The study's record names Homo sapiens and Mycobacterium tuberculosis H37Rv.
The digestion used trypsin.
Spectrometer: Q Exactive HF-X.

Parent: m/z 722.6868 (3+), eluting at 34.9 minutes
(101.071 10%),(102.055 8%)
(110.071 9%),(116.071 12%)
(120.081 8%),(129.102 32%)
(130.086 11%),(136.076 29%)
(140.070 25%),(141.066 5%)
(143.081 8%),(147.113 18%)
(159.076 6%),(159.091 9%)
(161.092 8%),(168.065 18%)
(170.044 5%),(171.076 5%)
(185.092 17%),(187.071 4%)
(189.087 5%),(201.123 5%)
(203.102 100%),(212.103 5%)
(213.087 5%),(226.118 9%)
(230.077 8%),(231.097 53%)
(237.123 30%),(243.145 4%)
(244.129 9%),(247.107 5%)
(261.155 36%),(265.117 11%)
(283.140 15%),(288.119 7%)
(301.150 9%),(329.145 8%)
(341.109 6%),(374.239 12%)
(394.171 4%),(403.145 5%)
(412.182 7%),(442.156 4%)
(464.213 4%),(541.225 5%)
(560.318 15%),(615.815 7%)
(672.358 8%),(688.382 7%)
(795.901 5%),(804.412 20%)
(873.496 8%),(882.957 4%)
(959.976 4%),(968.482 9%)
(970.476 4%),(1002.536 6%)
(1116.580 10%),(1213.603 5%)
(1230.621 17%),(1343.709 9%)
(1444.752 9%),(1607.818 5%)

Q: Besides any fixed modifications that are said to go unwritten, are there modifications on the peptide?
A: Yes, list carbamidomethylation on K13.

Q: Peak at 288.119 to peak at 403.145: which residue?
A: The separation is 115.026, consistent with aspartate (D) at residue mass 115.027.

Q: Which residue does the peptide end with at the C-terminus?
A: Lysine, K.

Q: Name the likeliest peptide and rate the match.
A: TEGDGVYTLNNEK(cam)QWINK
Certainty: probable

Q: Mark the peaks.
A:
- y1 +K, 147.113
- y2 +N, 261.155
- y3 +I, 374.239
- y4 +W, 560.318
- y5 +Q, 688.382
- y6 +K(cam), 873.496
- y7 +E, 1002.536
- y8 +N, 1116.580
- y9 +N, 1230.621
- y9 2+, 615.815
- y10 +L, 1343.709
- y10 2+, 672.358
- y11 +T, 1444.752
- y12 +Y, 1607.818
- y12 2+, 804.412
- y16 2+, 968.482
- b2 +TE, 231.097
- b3 +G, 288.119
- b4 +D, 403.145
- y1-H2O, 129.102
- y1-NH3, 130.086
- y2-H2O, 243.145
- y2-NH3, 244.129
- y9-NH3, 1213.603
- y12-NH3 2+, 795.901
- y16-NH3 2+, 959.976
- b2-H2O, 213.087
- b5-H2O, 442.156
- b6-H2O, 541.225
- a2, 203.102
- int(EG-CO), 159.076
- int(EG), 187.071
- int(GDG), 230.077
- int(YT-CO), 237.123
- int(YT-H2O), 247.107
- int(YT), 265.117
- int(GDGV), 329.145
- immonium Q, 101.071
- immonium E, 102.055
- immonium Y, 136.076
- immonium W, 159.091

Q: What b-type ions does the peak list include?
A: b2, b3 and b4.

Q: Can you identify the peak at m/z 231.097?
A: The peak at m/z 231.097 belongs to b2, i.e. the first 2 residues (TE), charge 1+.